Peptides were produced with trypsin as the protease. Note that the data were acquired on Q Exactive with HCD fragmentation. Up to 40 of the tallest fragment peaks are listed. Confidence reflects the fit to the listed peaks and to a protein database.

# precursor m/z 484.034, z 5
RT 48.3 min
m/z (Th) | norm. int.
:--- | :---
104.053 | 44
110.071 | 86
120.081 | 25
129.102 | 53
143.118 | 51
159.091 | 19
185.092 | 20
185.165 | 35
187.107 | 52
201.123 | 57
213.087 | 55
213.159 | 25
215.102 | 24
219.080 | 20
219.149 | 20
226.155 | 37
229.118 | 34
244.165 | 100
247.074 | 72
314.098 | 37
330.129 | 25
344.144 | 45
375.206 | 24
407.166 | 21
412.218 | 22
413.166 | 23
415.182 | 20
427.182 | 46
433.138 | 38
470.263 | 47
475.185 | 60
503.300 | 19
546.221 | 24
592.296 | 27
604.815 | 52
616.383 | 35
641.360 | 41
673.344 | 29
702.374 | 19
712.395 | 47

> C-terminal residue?
The residue is lysine (K).

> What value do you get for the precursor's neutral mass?
Neutral mass: 2415.134 Da; formula: (m/z − 1.00728) × 5.

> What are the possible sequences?
#1 MDIDAPDVDVHGPDWHLKMPK: 99%

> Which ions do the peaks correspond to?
{"244.165": "y2", "110.071": "Imm-H", "247.074": "b2", "475.185": "b4", "201.123": "internal-DI-CO", "213.087": "internal-PD", "129.102": "y1-H2O", "187.107": "internal-DV-CO", "604.815": "y10++", "470.263": "y7++", "427.182": "internal-PDVD", "344.144": "internal-DID", "104.053": "Imm-M", "226.155": "y2-H2O", "616.383": "y5", "229.118": "internal-DI", "673.344": "y11++", "330.129": "internal-DVD", "375.206": "y3", "546.221": "b5", "215.102": "internal-DV", "407.166": "internal-HGPD", "219.080": "a2", "185.092": "internal-PD-CO", "415.182": "internal-DIDA", "503.300": "y4", "159.091": "Imm-W"}

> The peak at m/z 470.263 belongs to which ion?
Ion: y7++. m/z: 470.263. Corresponds to the last 7 residues (WHLKMPK), charge 2+.

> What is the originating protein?
Neuroblast differentiation-associated protein AHNAK (AHNAK, Q09666), residues 2030 to 2050.

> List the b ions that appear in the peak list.
b2, b4 and b5.

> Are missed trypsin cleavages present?
Missed sites: 1, after K18.